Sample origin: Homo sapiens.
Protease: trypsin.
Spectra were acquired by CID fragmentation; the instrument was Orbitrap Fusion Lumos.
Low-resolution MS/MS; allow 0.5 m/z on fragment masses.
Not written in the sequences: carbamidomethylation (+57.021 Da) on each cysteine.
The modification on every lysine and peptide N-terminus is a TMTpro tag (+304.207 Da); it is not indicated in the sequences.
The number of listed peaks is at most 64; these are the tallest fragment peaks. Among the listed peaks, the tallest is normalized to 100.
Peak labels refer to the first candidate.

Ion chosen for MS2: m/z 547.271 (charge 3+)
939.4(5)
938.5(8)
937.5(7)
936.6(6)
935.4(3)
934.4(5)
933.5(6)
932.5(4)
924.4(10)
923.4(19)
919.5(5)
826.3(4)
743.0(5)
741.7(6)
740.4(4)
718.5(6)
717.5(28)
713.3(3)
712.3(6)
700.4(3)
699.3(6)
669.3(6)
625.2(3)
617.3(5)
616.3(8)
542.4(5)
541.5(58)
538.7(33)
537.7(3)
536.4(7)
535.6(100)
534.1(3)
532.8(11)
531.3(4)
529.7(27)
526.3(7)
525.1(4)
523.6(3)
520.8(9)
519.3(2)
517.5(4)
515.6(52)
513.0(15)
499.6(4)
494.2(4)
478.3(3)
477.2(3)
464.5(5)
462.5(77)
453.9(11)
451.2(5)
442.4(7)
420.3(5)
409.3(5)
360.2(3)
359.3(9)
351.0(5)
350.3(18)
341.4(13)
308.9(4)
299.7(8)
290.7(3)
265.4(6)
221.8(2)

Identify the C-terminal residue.
That is arginine (R).

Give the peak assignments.
409.3 [y(3)] | 538.7 [y(4)] | 625.2 [y(5)] | 712.3 [y(6)] | 826.3 [y(7)] | 923.4 [y(8)] | 462.5 [y(8)++] | 513.0 [y(9)++] | 442.4 [b(1)] | 717.5 [b(4)] | 359.3 [b(4)++] | 299.7 [b(3)-H2O++] | 350.3 [b(4)-H2O++] | 541.5 [p-H2O+++] | 713.3 [y(6) isotope] | 718.5 [b(4) isotope] | 924.4 [y(8) isotope]

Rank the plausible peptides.
HSSTPNSSEFSR (confidence 0.99)

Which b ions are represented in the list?
b1 and b4.